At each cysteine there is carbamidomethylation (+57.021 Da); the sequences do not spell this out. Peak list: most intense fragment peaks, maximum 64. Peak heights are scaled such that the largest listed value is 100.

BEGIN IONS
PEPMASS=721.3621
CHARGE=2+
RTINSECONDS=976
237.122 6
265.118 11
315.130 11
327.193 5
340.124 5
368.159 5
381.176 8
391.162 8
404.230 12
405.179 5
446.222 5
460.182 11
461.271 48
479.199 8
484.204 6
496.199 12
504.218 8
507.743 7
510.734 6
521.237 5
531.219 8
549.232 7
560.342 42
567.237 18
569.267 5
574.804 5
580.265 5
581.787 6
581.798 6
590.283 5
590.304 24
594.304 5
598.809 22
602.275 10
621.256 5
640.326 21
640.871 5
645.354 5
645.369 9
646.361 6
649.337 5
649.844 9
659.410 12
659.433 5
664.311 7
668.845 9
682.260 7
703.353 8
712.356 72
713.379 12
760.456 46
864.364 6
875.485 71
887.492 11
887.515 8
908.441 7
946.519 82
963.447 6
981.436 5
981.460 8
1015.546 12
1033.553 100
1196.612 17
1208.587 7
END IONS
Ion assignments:
461.27,y5
560.34,y6 +V
659.41,y7 +V
760.46,y8 +T
875.49,y9 +D
946.52,y10 +A
1033.55,y11 +S
1196.61,y12 +Y
598.81,y12^2
649.34,y13^2 +T
496.20,b5
567.24,b6 +A
682.26,b7 +D
981.46,b10 +TVV
1208.59,b13 +GAV
1015.55,y11-H2O
590.30,y12-NH3^2
640.33,y13-H2O^2
668.85,y14-H2O^2
391.16,b4-H2O
549.23,b6-H2O
864.36,b9-H2O
963.45,b10-H2O
712.36,precursor-H2O^2
237.12,TY-CO internal
265.12,TY internal
Proposed sequence: SGTYSADTVVGAVSK [0.99]
Modifications: none; Chemical formula: C61H100N16O24; Precursor mass error: +0.0 ppm; Explained intensity: 72%; Backbone bonds with an ion: 10 of 14; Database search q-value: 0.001; From protein: Family 17 glucosidase (DAPK24_011170, A0AAV5R0K2); Position in protein: 259-273; Species: Pichia kluyveri; Measured neutral mass: 1440.710 Da; Order not shown by the fragments: S1-G2, G11-V13, S14-K15

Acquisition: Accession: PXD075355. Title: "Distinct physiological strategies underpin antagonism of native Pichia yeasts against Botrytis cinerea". Species listed for the study: Pichia kudriavzevii and Pichia kluyveri. Sample details: material: cells from culture; treatment: mono-culture. Protease for the digest: trypsin. The mass spectrometer used for acquisition was timsTOF Pro.